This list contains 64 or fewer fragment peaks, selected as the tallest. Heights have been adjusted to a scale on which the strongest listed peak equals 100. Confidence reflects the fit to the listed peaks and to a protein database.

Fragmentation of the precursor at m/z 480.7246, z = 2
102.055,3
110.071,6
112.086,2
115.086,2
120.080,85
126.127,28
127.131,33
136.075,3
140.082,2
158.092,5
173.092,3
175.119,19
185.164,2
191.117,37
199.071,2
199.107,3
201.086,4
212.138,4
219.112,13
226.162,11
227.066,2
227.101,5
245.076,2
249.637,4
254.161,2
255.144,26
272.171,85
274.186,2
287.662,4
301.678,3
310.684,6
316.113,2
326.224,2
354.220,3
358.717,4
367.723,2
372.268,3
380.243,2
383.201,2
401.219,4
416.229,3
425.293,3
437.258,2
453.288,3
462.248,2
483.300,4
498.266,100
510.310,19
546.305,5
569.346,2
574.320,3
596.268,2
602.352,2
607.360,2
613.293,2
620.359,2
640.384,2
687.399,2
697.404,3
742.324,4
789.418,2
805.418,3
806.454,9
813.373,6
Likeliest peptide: FAEDPEPR 99%
PTMs: none
Calculated mass: 959.4349 Da
Explained intensity: 67%
Backbone bonds with an ion: 6 of 7
Observed mass: 959.435 Da
Residues whose order the peaks leave open: P5-E6
Assigned peaks: y1 175.12, y2 272.17, y4 498.27, y4++ 249.64, y5 613.29, y7 813.37, b2 219.11, y1-NH3 158.09, y2-H2O 254.16, y2-NH3 255.14, y3-H2O 383.20, y5-NH3 596.27, a2 191.12, internal-AE-CO 173.09, internal-PE-CO 199.11, internal-AE 201.09, internal-ED-H2O 227.07, internal-PE 227.10, internal-ED 245.08, internal-AED 316.11, immonium E 102.06, immonium R-NH3 112.09, immonium F 120.08

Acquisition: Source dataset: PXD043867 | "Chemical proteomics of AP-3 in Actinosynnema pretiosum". Organism(s): Actinosynnema pretiosum. The study asks which proteins of the ansamitocin P-3 (AP-3) producer Actinosynnema pretiosum bind its own product. Cell lysates were photo-crosslinked with an AP-3-derived diazirine-alkyne probe (QG-YNE) or a control probe lacking AP-3 (dead-YNE), enriched on streptavidin, and compared by TMT 2-plex in three assays with different UV exposure times. Sample conditions: strain: ATCC 31280; material: mycelium cell lysate; genotype: wild type; extract: photoaffinity probe pull-down, streptavidin enrichment; tmt mix: dead-YNE control probe (126) and QG-YNE AP-3 probe (127). The proteins had been digested by trypsin. Instrument: Orbitrap Fusion Lumos; fragmentation: HCD.